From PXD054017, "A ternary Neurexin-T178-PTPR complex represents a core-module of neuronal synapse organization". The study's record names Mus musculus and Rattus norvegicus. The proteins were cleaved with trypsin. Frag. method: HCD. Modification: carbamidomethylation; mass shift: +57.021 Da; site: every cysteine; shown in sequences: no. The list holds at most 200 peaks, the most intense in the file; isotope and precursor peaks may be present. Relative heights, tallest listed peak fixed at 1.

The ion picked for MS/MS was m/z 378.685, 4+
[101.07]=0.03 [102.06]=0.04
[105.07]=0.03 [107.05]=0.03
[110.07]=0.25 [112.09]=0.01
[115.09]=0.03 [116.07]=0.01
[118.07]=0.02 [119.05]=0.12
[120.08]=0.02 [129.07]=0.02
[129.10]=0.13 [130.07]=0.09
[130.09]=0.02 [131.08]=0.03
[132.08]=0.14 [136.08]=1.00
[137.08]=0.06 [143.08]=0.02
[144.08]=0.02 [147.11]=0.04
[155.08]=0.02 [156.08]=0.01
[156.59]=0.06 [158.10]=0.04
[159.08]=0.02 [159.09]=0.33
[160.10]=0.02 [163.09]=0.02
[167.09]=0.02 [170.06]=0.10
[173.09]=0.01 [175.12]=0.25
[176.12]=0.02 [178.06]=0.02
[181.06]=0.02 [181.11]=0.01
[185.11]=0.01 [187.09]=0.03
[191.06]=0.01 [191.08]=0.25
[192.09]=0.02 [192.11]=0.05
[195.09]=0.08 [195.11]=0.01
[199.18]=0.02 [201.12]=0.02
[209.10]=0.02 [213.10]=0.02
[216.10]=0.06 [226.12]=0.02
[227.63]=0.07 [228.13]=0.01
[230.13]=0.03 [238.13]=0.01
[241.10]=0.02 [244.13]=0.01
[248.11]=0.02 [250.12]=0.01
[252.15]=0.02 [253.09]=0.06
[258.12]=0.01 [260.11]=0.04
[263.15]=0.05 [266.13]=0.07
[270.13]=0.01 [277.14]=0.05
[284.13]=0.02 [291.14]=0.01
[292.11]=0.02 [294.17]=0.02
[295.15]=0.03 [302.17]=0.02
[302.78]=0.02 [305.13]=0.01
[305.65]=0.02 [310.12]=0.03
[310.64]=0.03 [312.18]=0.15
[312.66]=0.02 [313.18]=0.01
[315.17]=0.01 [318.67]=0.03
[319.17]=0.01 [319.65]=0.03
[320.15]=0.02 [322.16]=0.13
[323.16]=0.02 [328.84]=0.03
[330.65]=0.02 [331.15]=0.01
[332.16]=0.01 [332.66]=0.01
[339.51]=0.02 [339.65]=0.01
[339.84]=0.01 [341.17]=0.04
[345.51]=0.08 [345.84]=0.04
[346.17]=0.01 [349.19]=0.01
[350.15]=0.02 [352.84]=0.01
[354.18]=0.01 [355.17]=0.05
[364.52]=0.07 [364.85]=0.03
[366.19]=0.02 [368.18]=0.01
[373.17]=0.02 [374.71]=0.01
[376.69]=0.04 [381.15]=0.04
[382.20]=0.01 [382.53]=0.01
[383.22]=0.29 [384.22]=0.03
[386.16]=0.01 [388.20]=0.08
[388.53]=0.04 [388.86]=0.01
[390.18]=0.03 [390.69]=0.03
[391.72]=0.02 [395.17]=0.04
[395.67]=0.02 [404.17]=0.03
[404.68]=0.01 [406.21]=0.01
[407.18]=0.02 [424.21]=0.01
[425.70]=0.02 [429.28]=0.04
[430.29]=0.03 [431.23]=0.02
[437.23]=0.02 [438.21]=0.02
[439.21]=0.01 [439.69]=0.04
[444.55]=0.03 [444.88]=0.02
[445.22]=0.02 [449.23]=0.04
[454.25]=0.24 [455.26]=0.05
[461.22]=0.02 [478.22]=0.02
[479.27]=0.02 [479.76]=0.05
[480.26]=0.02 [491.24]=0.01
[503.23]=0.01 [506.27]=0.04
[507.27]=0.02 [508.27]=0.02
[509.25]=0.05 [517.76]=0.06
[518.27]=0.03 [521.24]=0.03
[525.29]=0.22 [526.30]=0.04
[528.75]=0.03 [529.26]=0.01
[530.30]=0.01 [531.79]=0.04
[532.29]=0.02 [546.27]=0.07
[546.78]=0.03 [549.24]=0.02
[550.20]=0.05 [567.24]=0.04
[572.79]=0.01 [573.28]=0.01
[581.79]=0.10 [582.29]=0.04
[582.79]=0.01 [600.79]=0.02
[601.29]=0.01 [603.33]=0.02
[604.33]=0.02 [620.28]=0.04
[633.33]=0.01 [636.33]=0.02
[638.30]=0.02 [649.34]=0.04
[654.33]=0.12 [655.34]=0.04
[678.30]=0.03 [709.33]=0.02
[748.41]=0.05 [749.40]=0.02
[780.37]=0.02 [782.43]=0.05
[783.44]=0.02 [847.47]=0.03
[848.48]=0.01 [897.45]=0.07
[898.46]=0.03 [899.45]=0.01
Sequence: YWAGHDKEAAAHR, firm
Modifications: none
Formula: C67H94N22O19
Calculated mass: 1510.7066 Da
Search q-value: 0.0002
Observed mass: 1510.711 Da
Stretches of unproven order: Y1-W2
Peak assignments:
* 101.07 = int AG-CO
* 102.06 = E immonium
* 110.07 = H immonium
* 112.09 = R-NH3 immonium
* 115.09 = int AA-CO
* 129.07 = int AG
* 136.08 = Y immonium
* 137.08 = Y immonium iso1
* 143.08 = int AA
* 156.59 = y2++
* 159.09 = W immonium
* 160.10 = W immonium iso1
* 167.09 = int GH-CO
* 175.12 = y1
* 176.12 = y1 iso1
* 181.11 = int AH-CO
* 192.11 = y3++
* 195.09 = int GH
* 209.10 = int AH
* 227.63 = y4++
* 228.13 = y4++ iso1
* 230.13 = int WA-CO
* 244.13 = int DK
* 253.09 = int HD
* 258.12 = int WA
* 263.15 = y5++
* 266.13 = int AGH
* 294.17 = y2-H2O
* 295.15 = y2-NH3
* 310.12 = int GHD
* 312.18 = y2
* 313.18 = y2 iso1
* 318.67 = y6-H2O++
* 319.17 = y6-H2O++ iso1
* 322.16 = a2
* 323.16 = a2 iso1
* 345.51 = y9+++
* 345.84 = y9+++ iso1
* 350.15 = b2
* 364.52 = y10+++
* 364.85 = y10+++ iso1
* 366.19 = y3-NH3
* 373.17 = int DKE
* 383.22 = y3
* 384.22 = y3 iso1
* 388.20 = y11+++
* 388.53 = y11+++ iso1
* 388.86 = y11+++ iso2
* 391.72 = y7++
* 437.23 = y4-NH3
* 438.21 = int GHDK
* 439.21 = int GHDK iso1
* 449.23 = y8++
* 454.25 = y4
* 455.26 = y4 iso1
* 509.25 = y9-NH3++
* 517.76 = y9++
* 518.27 = y9++ iso1
* 525.29 = y5
* 526.30 = y5 iso1
* 546.27 = y10++
* 546.78 = y10++ iso1
* 572.79 = y11-H2O++
* 573.28 = y11-NH3++
* 581.79 = y11++
* 582.29 = y11++ iso1
* 582.79 = y11++ iso2
* 636.33 = y6-H2O
* 654.33 = y6
* 655.34 = y6 iso1
* 782.43 = y7
* 783.44 = y7 iso1
* 897.45 = y8
* 898.46 = y8 iso1